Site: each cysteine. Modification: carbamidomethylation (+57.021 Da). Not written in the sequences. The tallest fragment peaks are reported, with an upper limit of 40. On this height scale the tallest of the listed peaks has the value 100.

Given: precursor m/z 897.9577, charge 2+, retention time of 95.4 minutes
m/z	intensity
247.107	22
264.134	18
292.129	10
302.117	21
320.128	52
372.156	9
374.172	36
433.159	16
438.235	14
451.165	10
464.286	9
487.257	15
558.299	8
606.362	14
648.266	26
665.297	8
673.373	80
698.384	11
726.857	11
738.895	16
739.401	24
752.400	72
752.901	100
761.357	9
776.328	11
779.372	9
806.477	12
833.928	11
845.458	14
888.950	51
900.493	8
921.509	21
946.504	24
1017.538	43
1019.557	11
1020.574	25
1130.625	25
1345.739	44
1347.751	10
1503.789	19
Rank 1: QYPFELATFFLYQK 0.99
Monoisotopic mass: 1793.9029 Da | Mass error: -1.1 ppm | Matched intensity: 54% | Bonds covered: 8 of 13 | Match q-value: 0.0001 | Residues the ladder does not order: P3-E5, F10-L11, Y12-K14
Peaks accounted for:
ion	m/z
y3	438.235
y5	698.384
y6	845.458
y7	946.504
y8	1017.538
y9	1130.625
y12	1503.789
y12(2+)	752.400
y13(2+)	833.928
b2	292.129
b5	665.297
b3-NH3	372.156
b5-NH3	648.266
b6-NH3	761.357
a2	264.134
prec-H2O(2+)	888.950
int PFE	374.172
int PFEL	487.257
y12(2+) iso1	752.901

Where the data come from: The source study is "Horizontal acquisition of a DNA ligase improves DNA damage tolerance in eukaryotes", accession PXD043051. The biological source of the sample is Adineta vaga. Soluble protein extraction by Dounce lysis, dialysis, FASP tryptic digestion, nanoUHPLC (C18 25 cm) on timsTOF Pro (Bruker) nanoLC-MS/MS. Sample conditions: material: whole animal soluble protein extract. Protein cleavage by trypsin. The spectra were recorded on timsTOF Pro.